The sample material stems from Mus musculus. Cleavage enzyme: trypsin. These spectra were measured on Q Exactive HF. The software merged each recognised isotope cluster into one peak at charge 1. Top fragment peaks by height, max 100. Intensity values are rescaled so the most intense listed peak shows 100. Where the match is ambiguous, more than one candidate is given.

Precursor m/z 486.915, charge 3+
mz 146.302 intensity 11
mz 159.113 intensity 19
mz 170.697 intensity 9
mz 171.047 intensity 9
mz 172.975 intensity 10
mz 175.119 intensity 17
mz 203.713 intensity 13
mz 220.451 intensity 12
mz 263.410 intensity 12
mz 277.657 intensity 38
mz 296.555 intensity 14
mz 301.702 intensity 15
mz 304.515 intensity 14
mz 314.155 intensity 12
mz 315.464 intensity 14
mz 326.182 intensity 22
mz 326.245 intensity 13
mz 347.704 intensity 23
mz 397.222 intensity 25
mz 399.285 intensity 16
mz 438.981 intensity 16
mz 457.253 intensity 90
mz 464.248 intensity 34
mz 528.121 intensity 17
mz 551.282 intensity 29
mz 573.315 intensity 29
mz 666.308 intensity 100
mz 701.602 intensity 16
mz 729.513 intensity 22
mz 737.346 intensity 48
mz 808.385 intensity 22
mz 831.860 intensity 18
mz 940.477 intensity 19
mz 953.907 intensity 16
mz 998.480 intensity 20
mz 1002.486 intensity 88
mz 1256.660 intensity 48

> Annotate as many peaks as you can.
y1 +R 175.119, y4 +TTS 464.248, y5 +S 551.282, y6 +D 666.308, y7 +A 737.346, y8 +A 808.385, y10 +PP 1002.486, b4 457.253, b5++ +P 277.657, b6++ +P 326.182, b8++ +AA 397.222

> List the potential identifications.
GKRDPPAADSTTSR (prob. 99%)

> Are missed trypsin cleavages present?
Yes, 2; the enzyme did not cut after K2 and R3.

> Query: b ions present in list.
b4, b5, b6 and b8.

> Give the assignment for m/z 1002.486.
The peak at m/z 1002.486 comes from y10, that is, the last 10 residues (PPAADSTTSR), charge 1+.

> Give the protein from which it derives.
Gag-Pol polyprotein (A0A240FAT1), residues 199 to 212; number of other genes with the same peptide: 11.